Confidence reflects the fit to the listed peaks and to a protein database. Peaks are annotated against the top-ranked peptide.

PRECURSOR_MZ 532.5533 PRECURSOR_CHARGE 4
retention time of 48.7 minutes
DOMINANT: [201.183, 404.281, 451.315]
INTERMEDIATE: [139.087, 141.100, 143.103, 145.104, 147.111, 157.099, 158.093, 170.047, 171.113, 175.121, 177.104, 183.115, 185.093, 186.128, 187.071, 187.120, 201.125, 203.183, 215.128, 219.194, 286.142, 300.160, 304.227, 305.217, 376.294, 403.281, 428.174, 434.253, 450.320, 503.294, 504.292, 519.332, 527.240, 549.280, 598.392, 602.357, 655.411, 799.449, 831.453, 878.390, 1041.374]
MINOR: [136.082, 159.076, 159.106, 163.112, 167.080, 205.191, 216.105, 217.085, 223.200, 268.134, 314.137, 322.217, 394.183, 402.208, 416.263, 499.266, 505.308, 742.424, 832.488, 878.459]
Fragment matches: y1 +K(itraq8) 451.315, y2 +F 598.392, y3 +G 655.411, y5 +GS 799.449, b1 +(itraq8)-V 404.281, b5 831.453, internal-GEV 286.142, internal-PSE 314.137
ID: (itraq8)-VPSENVLGEVGSGFK(itraq8)
Match confidence: high, 90%
Modified residues: an iTRAQ 8-plex tag on the N-terminus and an iTRAQ 8-plex tag on K15
Formula: C81[13C]14H155N23[15N]2O29
Error: +0.4 ppm
Explained intensity: 27%
Bonds covered: 6 of 14
Protein's organism: Homo sapiens
Order taken from the database: P2-N5, V6-V10, G11-S12

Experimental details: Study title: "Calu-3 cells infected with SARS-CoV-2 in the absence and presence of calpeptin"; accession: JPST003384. Species sampled: Homo sapiens. Conditions of this sample: strain: Calu-3; material: cells. Protease used: trypsin. The instrument in this experiment was TripleTOF 5600.